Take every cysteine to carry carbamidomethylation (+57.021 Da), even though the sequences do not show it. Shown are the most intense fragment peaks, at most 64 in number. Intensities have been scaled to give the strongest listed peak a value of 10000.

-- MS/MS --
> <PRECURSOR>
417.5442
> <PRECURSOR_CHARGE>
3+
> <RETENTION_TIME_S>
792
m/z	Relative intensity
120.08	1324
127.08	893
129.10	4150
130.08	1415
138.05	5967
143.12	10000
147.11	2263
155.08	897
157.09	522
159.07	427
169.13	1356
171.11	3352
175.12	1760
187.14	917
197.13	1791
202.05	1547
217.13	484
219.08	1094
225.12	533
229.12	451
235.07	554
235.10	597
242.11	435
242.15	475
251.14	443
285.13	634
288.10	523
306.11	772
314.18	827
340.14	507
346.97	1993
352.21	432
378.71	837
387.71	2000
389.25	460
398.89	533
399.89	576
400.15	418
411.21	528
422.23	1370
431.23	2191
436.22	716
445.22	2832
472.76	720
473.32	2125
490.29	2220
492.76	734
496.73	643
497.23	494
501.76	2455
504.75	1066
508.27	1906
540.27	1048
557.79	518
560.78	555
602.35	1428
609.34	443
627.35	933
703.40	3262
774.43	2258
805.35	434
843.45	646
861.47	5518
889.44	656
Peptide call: M[+15.9949]TLDFHTNKK (prob. 99%)
Molecular formula: C54H87N15O17S
Explained intensity: 26%
Bond coverage: 7 of 9
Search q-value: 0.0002
Stretches of unproven order: M1-T2, N8-K9
Ion assignments: 147.11 y1+; 389.25 y3+; 490.29 y4+; 627.35 y5+; 314.18 y5++; 387.71 y6++; 889.44 y7+; 445.22 y7++; 501.76 y8++; 129.10 y1-H2O+; 130.08 y1-NH3+; 609.34 y5-H2O+; 378.71 y6-H2O++; 436.22 y7-H2O++; 492.76 y8-H2O++; 120.08 F immonium
Likely co-fragmented peptide: AVAM[+15.9949]SATEGLKR, charge 3, m/z 417.22; its peaks: 171.11 b2+; 175.12 y1+; 242.15 b3+; 602.35 y5+; 703.40 y6+; 774.43 y7+; 861.47 y8+

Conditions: The sample comes from Arabidopsis thaliana. Peptides were produced with trypsin as the protease. Fragment spectra were generated by HCD and measured on Orbitrap Exploris 480.